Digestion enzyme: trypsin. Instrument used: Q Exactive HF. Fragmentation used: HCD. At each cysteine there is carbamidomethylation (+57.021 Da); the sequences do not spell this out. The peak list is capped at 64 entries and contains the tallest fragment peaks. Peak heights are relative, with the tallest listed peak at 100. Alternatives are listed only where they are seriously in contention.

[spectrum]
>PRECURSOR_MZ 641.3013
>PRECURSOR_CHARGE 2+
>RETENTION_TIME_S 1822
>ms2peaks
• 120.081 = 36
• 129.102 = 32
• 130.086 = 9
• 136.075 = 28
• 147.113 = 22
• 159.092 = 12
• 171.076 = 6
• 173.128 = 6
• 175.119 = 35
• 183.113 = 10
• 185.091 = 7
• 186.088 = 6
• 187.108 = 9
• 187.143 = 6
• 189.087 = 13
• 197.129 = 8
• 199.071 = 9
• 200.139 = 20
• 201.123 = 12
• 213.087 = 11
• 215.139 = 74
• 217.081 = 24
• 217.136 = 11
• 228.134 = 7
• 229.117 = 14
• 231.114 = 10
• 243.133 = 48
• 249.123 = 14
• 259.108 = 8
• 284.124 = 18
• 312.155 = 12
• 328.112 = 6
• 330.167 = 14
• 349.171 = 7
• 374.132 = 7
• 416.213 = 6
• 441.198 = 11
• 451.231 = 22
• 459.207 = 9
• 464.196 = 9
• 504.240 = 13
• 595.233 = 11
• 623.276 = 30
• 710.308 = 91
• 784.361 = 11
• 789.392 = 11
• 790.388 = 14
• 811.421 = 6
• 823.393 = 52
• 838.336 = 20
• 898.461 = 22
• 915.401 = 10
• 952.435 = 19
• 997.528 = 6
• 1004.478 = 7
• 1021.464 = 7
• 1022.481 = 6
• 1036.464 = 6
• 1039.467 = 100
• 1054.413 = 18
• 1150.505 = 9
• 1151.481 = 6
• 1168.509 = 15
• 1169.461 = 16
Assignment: LESEISGDFER (75%) / LESELSGDFER (25%)
Neutral mass: 1280.588 Da
Fragment annotation (top candidate):
120.081 Imm-F
173.128 internal IS-CO
175.119 y1
183.113 internal IS-H2O
189.087 internal ES-CO
199.071 internal ES-H2O
201.123 internal IS
215.139 a2
217.081 internal ES
243.133 b2
312.155 b3-H2O
330.167 b3
441.198 b4-H2O
451.231 y3
459.207 b4
623.276 y5
710.308 y6
823.393 y7
952.435 y8
1021.464 y9-H2O
1039.467 y9
1150.505 y10-H2O
1151.481 y10-NH3
1168.509 y10